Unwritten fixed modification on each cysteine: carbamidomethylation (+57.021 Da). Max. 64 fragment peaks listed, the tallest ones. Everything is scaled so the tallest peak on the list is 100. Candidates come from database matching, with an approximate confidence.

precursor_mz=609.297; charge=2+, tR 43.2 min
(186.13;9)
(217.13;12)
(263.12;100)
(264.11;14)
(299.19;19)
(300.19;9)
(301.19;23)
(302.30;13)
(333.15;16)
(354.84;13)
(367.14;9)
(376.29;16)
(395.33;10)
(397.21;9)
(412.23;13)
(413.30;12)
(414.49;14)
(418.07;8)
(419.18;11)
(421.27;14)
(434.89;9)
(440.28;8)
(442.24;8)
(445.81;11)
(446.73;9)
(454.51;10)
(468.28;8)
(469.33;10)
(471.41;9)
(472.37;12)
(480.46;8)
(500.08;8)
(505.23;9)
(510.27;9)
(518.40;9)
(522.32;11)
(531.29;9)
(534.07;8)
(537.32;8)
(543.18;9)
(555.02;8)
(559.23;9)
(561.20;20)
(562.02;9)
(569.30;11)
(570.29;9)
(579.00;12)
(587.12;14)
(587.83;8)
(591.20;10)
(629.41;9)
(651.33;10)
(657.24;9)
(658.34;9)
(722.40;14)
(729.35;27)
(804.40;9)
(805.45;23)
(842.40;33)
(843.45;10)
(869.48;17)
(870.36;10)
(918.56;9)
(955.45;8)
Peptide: CGDIDPAIIPF, probability 0.99
Theoretical neutral mass: 1216.5798 Da
Intensity explained: 31%
Bonds covered: 6 of 10
Order not fixed by the main ion series: C1-D3, I4-D5, P10-F11
Annotated peaks:
(186.13;9) = ?
(217.13;12) = ?
(263.12;100) = y2
(264.11;14) = ?
(299.19;19) = ?
(300.19;9) = ?
(301.19;23) = ?
(302.30;13) = ?
(333.15;16) = b3
(354.84;13) = ?
(367.14;9) = ?
(376.29;16) = y3
(395.33;10) = ?
(397.21;9) = ?
(412.23;13) = ?
(413.30;12) = ?
(414.49;14) = ?
(418.07;8) = ?
(419.18;11) = ?
(421.27;14) = ?
(434.89;9) = ?
(440.28;8) = ?
(442.24;8) = ?
(445.81;11) = ?
(446.73;9) = ?
(454.51;10) = ?
(468.28;8) = ?
(469.33;10) = ?
(471.41;9) = ?
(472.37;12) = ?
(480.46;8) = ?
(500.08;8) = ?
(505.23;9) = ?
(510.27;9) = ?
(518.40;9) = ?
(522.32;11) = ?
(531.29;9) = ?
(534.07;8) = ?
(537.32;8) = ?
(543.18;9) = b5-H2O
(555.02;8) = ?
(559.23;9) = ?
(561.20;20) = b5
(562.02;9) = b5+i
(569.30;11) = ?
(570.29;9) = ?
(579.00;12) = ?
(587.12;14) = ?
(587.83;8) = ?
(591.20;10) = ?
(629.41;9) = ?
(651.33;10) = ?
(657.24;9) = ?
(658.34;9) = b6
(722.40;14) = ?
(729.35;27) = b7
(804.40;9) = ?
(805.45;23) = ?
(842.40;33) = b8
(843.45;10) = b8+i
(869.48;17) = ?
(870.36;10) = ?
(918.56;9) = ?
(955.45;8) = b9

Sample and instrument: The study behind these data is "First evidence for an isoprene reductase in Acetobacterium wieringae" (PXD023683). Recorded for this sample: organism: enrichment culture (Acetobacterium wieringae and Comamonas sp.); material: cells; medium: H2/bicarbonate minimal medium; treatment: isoprene; time: 10 days. The protease here was trypsin. Instrument used: Orbitrap Fusion Lumos. Fragmentation used: HCD. Fragment m/z values are accurate only to about 0.5.